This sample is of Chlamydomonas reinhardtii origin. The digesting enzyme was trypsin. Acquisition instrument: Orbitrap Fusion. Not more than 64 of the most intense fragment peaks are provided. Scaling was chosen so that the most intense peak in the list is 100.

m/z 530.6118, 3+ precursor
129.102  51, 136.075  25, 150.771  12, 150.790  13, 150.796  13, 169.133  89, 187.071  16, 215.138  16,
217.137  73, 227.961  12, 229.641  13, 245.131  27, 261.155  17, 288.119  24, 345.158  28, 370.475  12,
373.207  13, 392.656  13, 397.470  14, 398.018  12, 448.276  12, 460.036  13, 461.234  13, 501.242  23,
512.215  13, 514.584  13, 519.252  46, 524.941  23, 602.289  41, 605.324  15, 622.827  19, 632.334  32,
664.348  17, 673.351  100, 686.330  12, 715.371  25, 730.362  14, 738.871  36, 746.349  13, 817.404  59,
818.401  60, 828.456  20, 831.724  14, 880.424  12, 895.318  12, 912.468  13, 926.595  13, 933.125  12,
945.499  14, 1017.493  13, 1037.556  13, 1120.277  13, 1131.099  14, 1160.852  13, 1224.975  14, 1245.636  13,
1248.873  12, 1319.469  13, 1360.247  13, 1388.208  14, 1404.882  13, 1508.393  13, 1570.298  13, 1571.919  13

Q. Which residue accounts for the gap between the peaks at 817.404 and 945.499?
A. A difference of 128.095 is observed; it matches lysine (K), residue mass 128.095.

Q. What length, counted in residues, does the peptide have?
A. It has 15 residues.

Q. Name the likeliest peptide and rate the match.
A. LMTGELKPDSGTVNK (0.99)

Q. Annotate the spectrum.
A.
* 261.16 = y2
* 605.32 = y6
* 817.40 = y8
* 945.50 = y9
* 622.83 = y12++
* 673.35 = y13++
* 738.87 = y14++
* 245.13 = b2
* 129.10 = y1-H2O
* 664.35 = y13-H2O++
* 730.36 = y14-NH3++
* 217.14 = a2
* 524.94 = prec-NH3+++
* 288.12 = internal-TGE
* 818.40 = y8 13C

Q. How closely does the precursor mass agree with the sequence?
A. Compared with the calculated m/z (530.6116), the error amounts to +0.3 ppm.

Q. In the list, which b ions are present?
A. b2.